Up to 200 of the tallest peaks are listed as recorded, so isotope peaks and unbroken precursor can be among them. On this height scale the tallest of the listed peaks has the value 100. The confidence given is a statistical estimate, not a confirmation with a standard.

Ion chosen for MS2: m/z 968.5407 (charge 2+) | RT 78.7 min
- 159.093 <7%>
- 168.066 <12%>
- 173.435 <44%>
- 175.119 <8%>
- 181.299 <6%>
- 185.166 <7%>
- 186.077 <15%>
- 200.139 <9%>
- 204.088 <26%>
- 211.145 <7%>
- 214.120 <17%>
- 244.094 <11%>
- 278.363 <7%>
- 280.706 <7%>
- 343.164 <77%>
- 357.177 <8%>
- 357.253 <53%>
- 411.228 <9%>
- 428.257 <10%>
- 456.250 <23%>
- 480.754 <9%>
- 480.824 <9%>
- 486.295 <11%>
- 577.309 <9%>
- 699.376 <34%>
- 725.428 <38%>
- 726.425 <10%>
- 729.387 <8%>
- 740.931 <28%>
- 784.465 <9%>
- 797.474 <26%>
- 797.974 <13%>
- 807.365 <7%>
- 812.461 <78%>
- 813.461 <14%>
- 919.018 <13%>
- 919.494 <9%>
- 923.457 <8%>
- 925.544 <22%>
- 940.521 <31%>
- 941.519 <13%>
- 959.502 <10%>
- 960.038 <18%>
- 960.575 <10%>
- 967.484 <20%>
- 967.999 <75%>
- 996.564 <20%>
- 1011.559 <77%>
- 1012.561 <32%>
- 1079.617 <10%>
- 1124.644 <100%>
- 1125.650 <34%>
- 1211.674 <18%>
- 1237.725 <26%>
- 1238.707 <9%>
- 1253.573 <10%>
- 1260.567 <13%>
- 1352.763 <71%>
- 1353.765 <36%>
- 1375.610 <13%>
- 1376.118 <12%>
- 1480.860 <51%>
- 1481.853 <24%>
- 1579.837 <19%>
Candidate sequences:
#1 VNEIKDILAQSPAAEPLK	very high
Molecular formula: C86H146N22O28
Theoretical neutral mass: 1935.0677 Da
Backbone bonds with an ion: 13 of 17
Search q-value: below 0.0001
Protein: Laminin subunit beta-1 (Lamb1, P02469)
Location: 1227-1244
Residues whose order the peaks leave open: P12-A14, P16-K18
Fragment assignments: y3 (357.253), y4 (486.295), y7 (725.428), y9 (940.521), y10 (1011.559), y12 (1237.725), y13 (1352.763), y14 (1480.860), y14^2 (740.931), y15^2 (797.474), y17^2 (919.018), b2 (214.120), b3 (343.164), b4 (456.250), b6 (699.376), b7 (812.461), b8 (925.544), b10 (1124.644), b11 (1211.674), b15 (1579.837), a4 (428.257), a7 (784.465), parent-17^2 (960.038), int PL (211.145), int NE (244.094), int NEI (357.177), int AEPL (411.228), y7 M+1 (726.425), y15^2 M+1 (797.974), b7 M+1 (813.461), y9 M+1 (941.519), y10 M+1 (1012.561), b10 M+1 (1125.650), y12 M+1 (1238.707), y13 M+1 (1353.765), y14 M+1 (1481.853)

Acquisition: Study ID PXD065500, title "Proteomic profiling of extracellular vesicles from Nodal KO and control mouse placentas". Organism: Mus musculus. Conditions of this sample: material: placental extracellular vesicles; time: embryonic day 10.5; extract: size exclusion chromatography EVs, gel band. For digestion, trypsin was used. Measured on Orbitrap Fusion.